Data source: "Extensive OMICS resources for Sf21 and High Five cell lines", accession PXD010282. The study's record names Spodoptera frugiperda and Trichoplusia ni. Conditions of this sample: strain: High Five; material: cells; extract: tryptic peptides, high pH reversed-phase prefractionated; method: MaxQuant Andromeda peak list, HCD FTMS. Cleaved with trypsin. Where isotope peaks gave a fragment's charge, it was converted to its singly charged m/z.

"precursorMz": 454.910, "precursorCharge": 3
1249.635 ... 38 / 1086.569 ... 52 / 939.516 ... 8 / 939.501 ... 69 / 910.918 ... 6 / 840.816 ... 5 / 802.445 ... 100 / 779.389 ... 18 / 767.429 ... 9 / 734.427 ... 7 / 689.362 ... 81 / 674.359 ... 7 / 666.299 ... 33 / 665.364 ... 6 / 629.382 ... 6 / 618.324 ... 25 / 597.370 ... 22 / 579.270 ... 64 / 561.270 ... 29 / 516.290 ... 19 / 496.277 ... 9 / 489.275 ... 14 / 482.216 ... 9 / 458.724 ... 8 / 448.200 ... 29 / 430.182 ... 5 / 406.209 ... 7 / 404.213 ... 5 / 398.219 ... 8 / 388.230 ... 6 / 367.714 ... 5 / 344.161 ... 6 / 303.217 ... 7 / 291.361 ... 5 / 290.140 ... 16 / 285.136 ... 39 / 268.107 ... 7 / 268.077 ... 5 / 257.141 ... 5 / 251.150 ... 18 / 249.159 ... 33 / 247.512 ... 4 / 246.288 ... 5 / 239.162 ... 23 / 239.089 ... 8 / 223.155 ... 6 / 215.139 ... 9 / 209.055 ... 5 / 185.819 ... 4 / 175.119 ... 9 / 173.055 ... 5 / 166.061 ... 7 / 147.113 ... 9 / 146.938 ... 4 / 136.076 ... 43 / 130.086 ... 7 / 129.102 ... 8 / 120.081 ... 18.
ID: LYFHIAEGERK
Posterior probability: 99%
Modified residues: none
Chemical formula: C63H95N17O17
Theoretical neutral mass: 1361.7092 Da
Intensity explained: 61%
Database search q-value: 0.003
Residues the ladder does not order: G8-E9
Ions assigned: y1 at 147.113, y2 at 303.217, y4 at 489.275, y5 at 618.324, y6 at 689.362, y7 at 802.445, y8 at 939.501, y9 at 1086.569, y10 at 1249.635, b5 at 674.359, y1-H2O at 129.102, y1-NH3 at 130.086, b3-H2O at 406.209, a2 at 249.159, HI-CO internal at 223.155, HI internal at 251.150, FH-CO internal at 257.141, FH internal at 285.136, FHI internal at 398.219, YFH internal at 448.200, F immonium at 120.081, Y immonium at 136.076